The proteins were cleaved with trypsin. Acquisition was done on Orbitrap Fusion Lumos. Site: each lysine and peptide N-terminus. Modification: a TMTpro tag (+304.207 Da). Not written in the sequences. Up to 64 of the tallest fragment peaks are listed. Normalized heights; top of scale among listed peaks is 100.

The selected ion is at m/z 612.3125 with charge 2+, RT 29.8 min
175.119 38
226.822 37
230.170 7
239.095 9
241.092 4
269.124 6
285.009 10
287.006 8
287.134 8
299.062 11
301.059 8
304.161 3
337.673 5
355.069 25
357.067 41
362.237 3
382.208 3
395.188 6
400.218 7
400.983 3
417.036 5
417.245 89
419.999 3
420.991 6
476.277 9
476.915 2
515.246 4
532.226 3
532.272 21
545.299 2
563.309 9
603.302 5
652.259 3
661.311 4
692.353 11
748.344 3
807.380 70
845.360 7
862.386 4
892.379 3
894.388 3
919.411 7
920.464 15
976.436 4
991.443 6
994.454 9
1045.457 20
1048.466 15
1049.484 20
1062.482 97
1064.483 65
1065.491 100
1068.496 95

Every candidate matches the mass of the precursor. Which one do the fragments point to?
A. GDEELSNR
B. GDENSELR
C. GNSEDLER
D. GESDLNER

C, GNSEDLER. b and y ions matched in the spectrum: 3 for A, 5 for B, 13 for C and 5 for D.

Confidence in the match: 99%
Peak identities: y1 (175.12) | y2 (304.16) | y3 (417.25) | y4 (532.27) | y5 (661.31) | y6 (748.34) | y7 (862.39) | b1 (362.24) | b2 (476.28) | b3 (563.31) | b4 (692.35) | b5 (807.38) | b6 (920.46) | y2-17 (287.13) | y3-17 (400.22) | y4-17 (515.25) | y7-17 (845.36) | b3-18 (545.30) | precursor-18^2+ (603.30)